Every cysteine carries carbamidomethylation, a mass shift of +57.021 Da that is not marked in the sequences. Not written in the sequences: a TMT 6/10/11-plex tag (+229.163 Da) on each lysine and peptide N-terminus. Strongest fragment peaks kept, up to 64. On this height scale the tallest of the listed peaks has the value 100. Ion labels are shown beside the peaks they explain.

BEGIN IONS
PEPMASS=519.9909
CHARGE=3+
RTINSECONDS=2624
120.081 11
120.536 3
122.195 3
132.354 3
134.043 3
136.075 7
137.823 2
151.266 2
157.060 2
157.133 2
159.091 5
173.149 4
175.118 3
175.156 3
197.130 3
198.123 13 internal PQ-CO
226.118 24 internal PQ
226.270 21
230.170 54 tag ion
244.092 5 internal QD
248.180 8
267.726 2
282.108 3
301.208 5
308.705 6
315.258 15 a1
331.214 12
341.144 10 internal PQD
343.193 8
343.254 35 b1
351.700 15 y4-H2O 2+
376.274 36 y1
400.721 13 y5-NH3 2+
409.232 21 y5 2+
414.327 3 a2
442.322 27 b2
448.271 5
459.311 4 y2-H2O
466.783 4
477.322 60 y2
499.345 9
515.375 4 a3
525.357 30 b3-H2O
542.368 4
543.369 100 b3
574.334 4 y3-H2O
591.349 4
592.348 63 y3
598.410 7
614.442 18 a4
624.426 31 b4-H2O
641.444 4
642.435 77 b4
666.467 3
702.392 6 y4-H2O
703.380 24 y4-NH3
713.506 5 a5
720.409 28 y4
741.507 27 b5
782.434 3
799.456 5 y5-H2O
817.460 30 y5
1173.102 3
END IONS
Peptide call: IVTVVPQDTK (confidence 0.99)
PTMs: only the fixed ones
Elemental formula: C65[13C]8H126N14[15N]2O20
Precursor mass error: -2.2 ppm
Bond coverage: 9 of 9
Protein's organism: Homo sapiens
Stretches of unproven order: none

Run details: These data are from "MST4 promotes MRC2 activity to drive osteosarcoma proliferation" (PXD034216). Sampled organism(s): Homo sapiens. Recorded for this sample: strain: SaOS-2; material: osteosarcoma cells; tmt mix: MST4 overexpression and empty vector control, three replicates each. Enzyme: trypsin. Fragmentation: HCD; instrument: Orbitrap Fusion.